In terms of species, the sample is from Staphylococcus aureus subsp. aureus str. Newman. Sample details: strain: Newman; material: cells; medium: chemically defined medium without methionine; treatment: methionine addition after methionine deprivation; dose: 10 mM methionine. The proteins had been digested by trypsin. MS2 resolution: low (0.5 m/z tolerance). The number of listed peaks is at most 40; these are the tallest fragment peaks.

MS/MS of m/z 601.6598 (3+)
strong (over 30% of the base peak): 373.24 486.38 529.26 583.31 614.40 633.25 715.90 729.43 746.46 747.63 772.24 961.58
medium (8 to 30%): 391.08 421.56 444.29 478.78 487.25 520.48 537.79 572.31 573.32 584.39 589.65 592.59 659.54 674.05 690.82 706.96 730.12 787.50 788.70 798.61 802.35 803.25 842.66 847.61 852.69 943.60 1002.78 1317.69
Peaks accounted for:
746.46	b6+
373.24	y3+
729.43	y6+
486.38	y4+
961.58	b8+
614.40	y5+
747.63	b6+ isotope
715.90	b12++
633.25	b5+
529.26	y9++
537.79	b9++
706.96	y12++ or b12-H2O++
847.61	b7+
478.78	y8++
659.54	b11++
1317.69	b11+
520.48	y9-H2O++
487.25	y4+ isotope
Best candidate: YQVELLTNLDQLPTR
Certainty: near certain, 99%
Mods: none; Formula: C80H131N21O26; Calculated monoisotopic mass: 1801.9574 Da; Error: +0.1 ppm; Share of listed intensity explained: 66%; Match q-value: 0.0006; Protein match: Uncharacterized protein (NWMN_0347, A0A0H3K6W6); Position in protein: 207-221; Organism: Staphylococcus aureus; Neutral mass: 1801.958 Da